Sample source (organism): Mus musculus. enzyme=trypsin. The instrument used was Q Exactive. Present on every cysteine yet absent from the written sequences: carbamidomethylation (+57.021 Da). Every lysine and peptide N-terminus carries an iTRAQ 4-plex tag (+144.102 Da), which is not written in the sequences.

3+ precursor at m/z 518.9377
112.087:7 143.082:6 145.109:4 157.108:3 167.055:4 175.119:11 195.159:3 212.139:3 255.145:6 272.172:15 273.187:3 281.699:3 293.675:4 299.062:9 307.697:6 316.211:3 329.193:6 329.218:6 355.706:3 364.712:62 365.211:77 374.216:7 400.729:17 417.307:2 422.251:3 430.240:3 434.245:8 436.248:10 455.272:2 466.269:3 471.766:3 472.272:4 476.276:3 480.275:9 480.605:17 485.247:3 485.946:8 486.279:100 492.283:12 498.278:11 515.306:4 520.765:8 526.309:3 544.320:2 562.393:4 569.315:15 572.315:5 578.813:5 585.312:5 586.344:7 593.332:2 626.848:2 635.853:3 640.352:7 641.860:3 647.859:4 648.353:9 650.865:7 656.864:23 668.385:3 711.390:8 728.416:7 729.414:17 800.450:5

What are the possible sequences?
{"KAGS[Phospho]DAAASRPR": "confident"}

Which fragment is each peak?
* 112.087 = imm. R-NH3
* 143.082 = internal AA
* 145.109 = whole tag
* 157.108 = y1-H2O
* 175.119 = y1
* 255.145 = y2-NH3
* 272.172 = y2
* 273.187 = b3^2
* 293.675 = y5^2
* 307.697 = b4-H3PO4^2
* 329.193 = y6^2
* 355.706 = y7-H2O^2
* 364.712 = y7^2
* 365.211 = b5-H3PO4^2
* 400.729 = b6-H3PO4^2
* 417.307 = b1
* 436.248 = b7-H3PO4^2
* 471.766 = b8-H3PO4^2
* 485.247 = y10-H3PO4^2
* 486.279 = precursor-H3PO4^3
* 498.278 = y4-NH3
* 515.306 = y4
* 520.765 = y11-H3PO4^2
* 569.315 = y5-NH3
* 586.344 = y5
* 593.332 = b10-H3PO4^2
* 640.352 = y6-NH3
* 641.860 = b11-H3PO4^2
* 711.390 = y7-NH3
* 728.416 = y7
* 729.414 = b5-H3PO4
* 800.450 = b6-H3PO4

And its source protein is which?
Large ribosomal subunit protein eL6 (Rpl6, P47911), residues 18 to 29.

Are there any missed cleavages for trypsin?
After K1; 1 in total.

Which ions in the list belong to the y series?
y1, y2, y4, y5, y6 and y7.

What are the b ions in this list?
b1 and b3.